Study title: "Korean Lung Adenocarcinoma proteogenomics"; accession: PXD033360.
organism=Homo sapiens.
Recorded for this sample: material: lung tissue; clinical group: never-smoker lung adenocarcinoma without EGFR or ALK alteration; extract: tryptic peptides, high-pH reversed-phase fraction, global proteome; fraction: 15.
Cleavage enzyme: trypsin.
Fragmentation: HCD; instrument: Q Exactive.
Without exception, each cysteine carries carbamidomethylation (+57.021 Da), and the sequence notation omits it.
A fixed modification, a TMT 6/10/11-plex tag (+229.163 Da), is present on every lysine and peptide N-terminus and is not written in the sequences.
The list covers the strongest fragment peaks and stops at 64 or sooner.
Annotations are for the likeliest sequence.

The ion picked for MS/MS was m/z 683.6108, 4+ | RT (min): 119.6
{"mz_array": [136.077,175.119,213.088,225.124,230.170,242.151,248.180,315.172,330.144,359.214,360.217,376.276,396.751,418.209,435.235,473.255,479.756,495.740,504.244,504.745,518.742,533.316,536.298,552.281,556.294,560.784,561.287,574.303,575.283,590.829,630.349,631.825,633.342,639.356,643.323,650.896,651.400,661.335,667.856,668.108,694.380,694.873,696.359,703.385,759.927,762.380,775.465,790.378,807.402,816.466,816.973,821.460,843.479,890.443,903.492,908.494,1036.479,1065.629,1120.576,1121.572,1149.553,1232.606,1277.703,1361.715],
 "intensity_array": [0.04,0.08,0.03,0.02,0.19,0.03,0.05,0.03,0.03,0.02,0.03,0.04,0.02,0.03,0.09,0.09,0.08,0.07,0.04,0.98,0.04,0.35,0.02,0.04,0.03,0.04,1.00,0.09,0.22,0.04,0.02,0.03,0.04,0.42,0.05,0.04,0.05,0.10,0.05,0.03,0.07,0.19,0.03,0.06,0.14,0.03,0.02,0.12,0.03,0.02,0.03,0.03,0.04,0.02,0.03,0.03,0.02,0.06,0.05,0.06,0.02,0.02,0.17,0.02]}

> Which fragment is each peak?
y1 at 175.119, y3 at 435.235, y4²⁺ at 396.751, y7 at 1065.629, y7²⁺ at 533.316, y8²⁺ at 590.829, y9 at 1277.703, y9²⁺ at 639.356, y10²⁺ at 703.385, y11²⁺ at 759.927, y12²⁺ at 816.466, b3 at 473.255, b4 at 574.303, b5 at 661.335, b6 at 790.378, y3-NH3 at 418.209, y4-NH3 at 775.465, y9-H2O²⁺ at 630.349, y10-H2O²⁺ at 694.380, y10-NH3²⁺ at 694.873, y17-NH3²⁺ at 1121.572, b4-H2O at 556.294, b5-H2O at 643.323, b8-CH4SO at 1036.479, a5 at 633.342, a6 at 762.380, int(PDSSVK) at 843.479, immonium Y at 136.077, intact tag at 230.170, y12²⁺ isotope at 816.973

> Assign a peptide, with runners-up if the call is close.
#1 GGETSEM(ox)YLIQPDSSVKPYR (90%)

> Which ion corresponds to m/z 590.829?
m/z 590.829 corresponds to y8²⁺, i.e. the last 8 residues (DSSVKPYR), charge 2+.

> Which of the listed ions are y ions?
y1, y3, y4, y7, y8, y9, y10, y11 and y12.

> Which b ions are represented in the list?
b3, b4, b5 and b6.